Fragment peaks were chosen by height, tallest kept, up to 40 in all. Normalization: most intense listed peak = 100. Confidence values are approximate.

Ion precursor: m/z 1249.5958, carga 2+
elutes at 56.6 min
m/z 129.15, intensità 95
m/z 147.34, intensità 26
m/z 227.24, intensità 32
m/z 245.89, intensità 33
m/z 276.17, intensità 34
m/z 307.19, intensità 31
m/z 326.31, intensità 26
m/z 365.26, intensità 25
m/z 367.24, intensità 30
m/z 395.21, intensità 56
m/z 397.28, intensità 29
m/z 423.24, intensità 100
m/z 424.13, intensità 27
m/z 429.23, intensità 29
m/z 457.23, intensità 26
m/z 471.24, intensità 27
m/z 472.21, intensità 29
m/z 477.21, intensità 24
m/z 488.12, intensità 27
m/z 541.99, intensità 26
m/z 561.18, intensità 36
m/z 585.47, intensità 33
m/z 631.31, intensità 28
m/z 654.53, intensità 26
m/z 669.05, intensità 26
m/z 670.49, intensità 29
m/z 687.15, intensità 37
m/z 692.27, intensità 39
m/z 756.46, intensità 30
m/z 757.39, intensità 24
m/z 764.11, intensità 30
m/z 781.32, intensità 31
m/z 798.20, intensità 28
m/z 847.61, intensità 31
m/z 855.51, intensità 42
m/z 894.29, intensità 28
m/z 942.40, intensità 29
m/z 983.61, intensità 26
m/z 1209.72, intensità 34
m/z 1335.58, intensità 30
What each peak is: y1 (147.34); y2 (245.89); y4 (477.21); y6 (692.27); y7 (855.51); y8 (983.61); y10 (1209.72); y1-H2O (129.15)
Ranking:
- TDFKPEDENNVLIQYTNAC(+57.02)VK (90%)
Modifications: carbamidomethylation on C19; Precursor error: -1.0 ppm; Bond coverage: 7 of 20; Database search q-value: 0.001; Observed mass: 2497.177 Da

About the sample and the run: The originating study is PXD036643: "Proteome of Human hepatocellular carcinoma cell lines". Sampled organism(s): Homo sapiens. The sample: run type: fraction series; strain: HCCLM3; material: cultured cells; health: hepatocellular carcinoma; medium: DMEM with 10% fetal bovine serum; extract: whole-cell lysate tryptic peptides, high-pH reversed-phase fractionated; fraction: 3. The protease used was trypsin. The fragmentation method was HCD, and the measurements were made on Q Exactive HF. Low-resolution MS/MS; allow 0.5 m/z on fragment masses.